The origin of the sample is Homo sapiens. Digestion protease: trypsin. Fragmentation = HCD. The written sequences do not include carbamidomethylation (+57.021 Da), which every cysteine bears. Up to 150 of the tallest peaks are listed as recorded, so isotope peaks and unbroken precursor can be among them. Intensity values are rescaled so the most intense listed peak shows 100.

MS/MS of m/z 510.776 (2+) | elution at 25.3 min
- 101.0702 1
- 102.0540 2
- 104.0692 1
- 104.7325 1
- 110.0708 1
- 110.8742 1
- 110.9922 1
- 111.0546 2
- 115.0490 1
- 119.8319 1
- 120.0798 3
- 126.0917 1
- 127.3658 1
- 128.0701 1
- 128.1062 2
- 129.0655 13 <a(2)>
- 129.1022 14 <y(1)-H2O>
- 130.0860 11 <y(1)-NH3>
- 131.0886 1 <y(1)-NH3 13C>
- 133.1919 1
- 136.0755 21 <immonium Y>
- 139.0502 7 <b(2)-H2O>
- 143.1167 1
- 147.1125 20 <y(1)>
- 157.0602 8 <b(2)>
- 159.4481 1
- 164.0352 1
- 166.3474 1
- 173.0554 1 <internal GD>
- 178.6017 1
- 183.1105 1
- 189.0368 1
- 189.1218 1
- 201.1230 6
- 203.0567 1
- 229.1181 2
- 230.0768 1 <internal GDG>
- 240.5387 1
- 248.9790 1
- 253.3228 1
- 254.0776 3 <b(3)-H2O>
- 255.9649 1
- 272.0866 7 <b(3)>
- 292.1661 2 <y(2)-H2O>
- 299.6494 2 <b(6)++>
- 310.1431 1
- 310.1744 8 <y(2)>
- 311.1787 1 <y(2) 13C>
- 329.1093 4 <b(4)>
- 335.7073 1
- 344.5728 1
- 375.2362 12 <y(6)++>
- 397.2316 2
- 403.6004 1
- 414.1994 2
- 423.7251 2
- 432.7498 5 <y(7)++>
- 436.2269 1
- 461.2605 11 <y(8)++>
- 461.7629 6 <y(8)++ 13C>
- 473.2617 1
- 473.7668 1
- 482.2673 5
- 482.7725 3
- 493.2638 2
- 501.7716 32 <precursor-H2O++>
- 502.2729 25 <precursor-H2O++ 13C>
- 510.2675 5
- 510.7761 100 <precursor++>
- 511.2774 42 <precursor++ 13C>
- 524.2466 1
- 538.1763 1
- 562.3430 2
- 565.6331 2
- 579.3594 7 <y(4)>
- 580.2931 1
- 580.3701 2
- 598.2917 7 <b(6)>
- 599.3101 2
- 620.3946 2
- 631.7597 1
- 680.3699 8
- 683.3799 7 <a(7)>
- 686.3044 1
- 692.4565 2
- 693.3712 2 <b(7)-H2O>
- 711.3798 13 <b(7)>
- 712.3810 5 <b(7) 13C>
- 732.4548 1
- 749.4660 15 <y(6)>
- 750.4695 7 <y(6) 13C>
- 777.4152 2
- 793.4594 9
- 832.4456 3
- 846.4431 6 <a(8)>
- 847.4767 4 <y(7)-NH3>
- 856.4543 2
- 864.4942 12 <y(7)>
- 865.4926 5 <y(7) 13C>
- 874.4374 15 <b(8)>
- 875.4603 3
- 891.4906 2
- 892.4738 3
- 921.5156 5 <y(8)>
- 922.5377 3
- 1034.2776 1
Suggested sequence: [Acetyl]-GGDGIRIYK
Confidence: 99%
Theoretical neutral mass: 1019.5400 Da; Explained intensity: 78%; Backbone bonds with an ion: 8 of 8; Protein match: LIM and cysteine-rich domains protein 1 (LMCD1, Q9NZU5); Position in protein: 87-95; Order not shown by the fragments: none